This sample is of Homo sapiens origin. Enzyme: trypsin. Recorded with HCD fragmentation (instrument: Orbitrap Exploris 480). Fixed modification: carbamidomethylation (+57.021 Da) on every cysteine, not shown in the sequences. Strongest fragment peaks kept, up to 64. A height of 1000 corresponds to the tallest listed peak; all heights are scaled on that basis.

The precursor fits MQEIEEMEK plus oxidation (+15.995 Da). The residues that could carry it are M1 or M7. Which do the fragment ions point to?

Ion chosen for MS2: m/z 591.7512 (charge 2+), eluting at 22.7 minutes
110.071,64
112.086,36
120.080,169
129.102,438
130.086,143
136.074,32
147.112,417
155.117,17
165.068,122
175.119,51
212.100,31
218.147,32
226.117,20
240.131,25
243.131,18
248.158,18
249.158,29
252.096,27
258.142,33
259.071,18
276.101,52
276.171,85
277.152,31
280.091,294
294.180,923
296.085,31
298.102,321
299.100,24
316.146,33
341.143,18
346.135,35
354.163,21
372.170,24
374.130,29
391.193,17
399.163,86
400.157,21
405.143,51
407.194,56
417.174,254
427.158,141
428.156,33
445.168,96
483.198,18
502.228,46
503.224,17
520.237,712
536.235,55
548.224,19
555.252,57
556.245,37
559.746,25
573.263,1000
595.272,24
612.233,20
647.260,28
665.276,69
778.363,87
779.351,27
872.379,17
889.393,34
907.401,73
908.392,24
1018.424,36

With the modification on M1 there is a fit to y5 at 665.276, y6 at 778.363 and y7 at 907.401; with it on M7 there is not. The modification resides on M1; written in full, M[Oxidation]QEIEEMEK.

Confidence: near certain
Matched peaks: 129.102 [y1-18]; 130.086 [y1-17]; 147.112 [y1]; 212.100 [b2-64]; 258.142 [y2-18]; 259.071 [b2-17]; 276.101 [b2]; 341.143 [b3-64]; 405.143 [b3]; 407.194 [y3]; 536.235 [y4]; 647.260 [b5]; 665.276 [y5]; 778.363 [y6]; 889.393 [y7-18]; 907.401 [y7]; 1018.424 [y8-17]